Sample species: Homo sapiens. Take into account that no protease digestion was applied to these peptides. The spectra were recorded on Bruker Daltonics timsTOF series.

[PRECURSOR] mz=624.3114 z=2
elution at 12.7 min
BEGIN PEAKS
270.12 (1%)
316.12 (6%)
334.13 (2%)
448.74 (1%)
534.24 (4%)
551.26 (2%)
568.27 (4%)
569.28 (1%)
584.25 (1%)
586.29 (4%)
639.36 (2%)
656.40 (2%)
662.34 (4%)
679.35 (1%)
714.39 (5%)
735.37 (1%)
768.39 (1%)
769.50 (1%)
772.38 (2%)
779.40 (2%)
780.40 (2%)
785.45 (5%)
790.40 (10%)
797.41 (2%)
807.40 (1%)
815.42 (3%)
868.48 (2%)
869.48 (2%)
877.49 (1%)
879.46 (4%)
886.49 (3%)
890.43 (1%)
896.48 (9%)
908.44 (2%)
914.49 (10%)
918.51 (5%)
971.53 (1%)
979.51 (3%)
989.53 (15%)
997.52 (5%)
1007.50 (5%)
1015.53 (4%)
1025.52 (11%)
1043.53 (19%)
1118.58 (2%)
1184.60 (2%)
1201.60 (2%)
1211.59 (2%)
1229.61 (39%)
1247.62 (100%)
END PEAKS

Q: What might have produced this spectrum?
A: EEAKQKTVEW
Confidence in the match: 0.99
Next best: nothing close

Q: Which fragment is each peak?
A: 316.12 y2-H2O, 334.13 y2, 448.74 b8-H2O^2+, 568.27 b5-H2O, 586.29 b5, 662.34 y5, 714.39 b6, 772.38 y6-H2O, 790.40 y6, 797.41 b7-H2O, 815.42 b7, 886.49 a8, 896.48 b8-H2O, 914.49 b8, 918.51 y7, 971.53 y8-H2O, 989.53 y8, 1015.53 a9, 1025.52 b9-H2O, 1043.53 b9, 1118.58 y9, 1247.62 parent

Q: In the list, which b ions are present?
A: b5, b6, b7, b8 and b9.

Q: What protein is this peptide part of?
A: 3 beta-hydroxysteroid dehydrogenase/Delta 5-->4-isomerase type 1 (HSD3B1, P14060), residues 347 to 356; number of other genes with the same peptide: 1.

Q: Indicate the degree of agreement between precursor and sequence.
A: Error in ppm: -8.9 (calculated m/z 624.3170).

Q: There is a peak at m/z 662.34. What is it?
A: m/z 662.34 represents y5, namely the last 5 residues (KTVEW), charge 1+.